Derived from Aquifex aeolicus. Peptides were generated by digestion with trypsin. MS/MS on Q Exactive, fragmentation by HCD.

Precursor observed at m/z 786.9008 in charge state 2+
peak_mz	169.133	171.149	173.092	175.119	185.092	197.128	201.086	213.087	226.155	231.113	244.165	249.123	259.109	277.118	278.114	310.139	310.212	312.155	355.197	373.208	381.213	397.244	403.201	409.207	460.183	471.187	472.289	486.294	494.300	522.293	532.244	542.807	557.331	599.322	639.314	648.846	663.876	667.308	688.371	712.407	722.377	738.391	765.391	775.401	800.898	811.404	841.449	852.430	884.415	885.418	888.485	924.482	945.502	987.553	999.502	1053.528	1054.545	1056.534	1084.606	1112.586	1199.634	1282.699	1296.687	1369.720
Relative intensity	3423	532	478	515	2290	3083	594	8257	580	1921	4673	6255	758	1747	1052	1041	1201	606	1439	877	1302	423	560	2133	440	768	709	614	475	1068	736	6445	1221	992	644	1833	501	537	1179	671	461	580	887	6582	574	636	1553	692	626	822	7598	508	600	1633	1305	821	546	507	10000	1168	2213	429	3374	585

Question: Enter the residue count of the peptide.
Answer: Peptide length = 14 residues.

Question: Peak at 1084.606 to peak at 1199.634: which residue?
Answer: The gap is 115.028, which matches aspartate (D), residue mass 115.027.

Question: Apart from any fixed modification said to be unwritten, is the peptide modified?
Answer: No, there is none to report.

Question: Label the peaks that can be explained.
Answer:
y2 +PK 244.165
y3 +E 373.208
y4 +I 486.294
y5 +A 557.331
y6 +M 688.371
y7 +S 775.401
y8 +I 888.485
y9 +V 987.553
y10 +P 1084.606
y10^2 542.807
y11 +D 1199.634
y12 +P 1296.687
y12^2 648.846
y13^2 +F 722.377
b2 +EF 277.118
y2-H2O 226.155
y3-H2O 355.197
b2-H2O 259.109
b4-H2O 471.187
b6-H2O 667.308
a2 249.123
PV-CO internal 169.133
PD-CO internal 185.092
PV internal 197.128
PD internal 213.087
PDP internal 310.139
PVI internal 310.212
DPV internal 312.155
PVIS internal 397.244
ISMA internal 403.201
PDPV internal 409.207
PDPVI internal 522.293
PVISMA internal 599.322

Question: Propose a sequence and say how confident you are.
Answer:
- EFPDPVISMAIEPK (prob. 99%)

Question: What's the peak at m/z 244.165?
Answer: The peak at m/z 244.165 is the ion y2, which here means the last 2 residues (PK), charge 1+.

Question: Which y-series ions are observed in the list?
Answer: y2, y3, y4, y5, y6, y7, y8, y9, y10, y11, y12 and y13.